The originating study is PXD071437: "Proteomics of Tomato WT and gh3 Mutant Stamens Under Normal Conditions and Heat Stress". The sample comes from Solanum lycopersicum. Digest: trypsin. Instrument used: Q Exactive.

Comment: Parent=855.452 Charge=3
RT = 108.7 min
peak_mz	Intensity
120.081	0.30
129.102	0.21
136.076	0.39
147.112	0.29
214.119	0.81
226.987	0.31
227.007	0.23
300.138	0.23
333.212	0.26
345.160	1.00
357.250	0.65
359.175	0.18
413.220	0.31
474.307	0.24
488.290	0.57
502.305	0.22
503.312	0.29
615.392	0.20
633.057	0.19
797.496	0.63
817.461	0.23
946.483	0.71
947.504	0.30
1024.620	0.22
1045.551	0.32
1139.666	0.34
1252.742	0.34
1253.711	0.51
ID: FAIGLLPAMLGGQSYVEAQDGISVK
Match confidence: 0.90
Backbone bonds with an ion: 7 of 24 | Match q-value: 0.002 | Measured neutral mass: 2563.334 Da
Assignments:
120.081 → imm(F)
129.102 → y1-H2O
136.076 → imm(Y)
147.112 → y1
300.138 → int. PAM
333.212 → y3
359.175 → int. MLGG
413.220 → int. LPAM
474.307 → a5
502.305 → b5
503.312 → y5
615.392 → b6
946.483 → y9
1045.551 → y10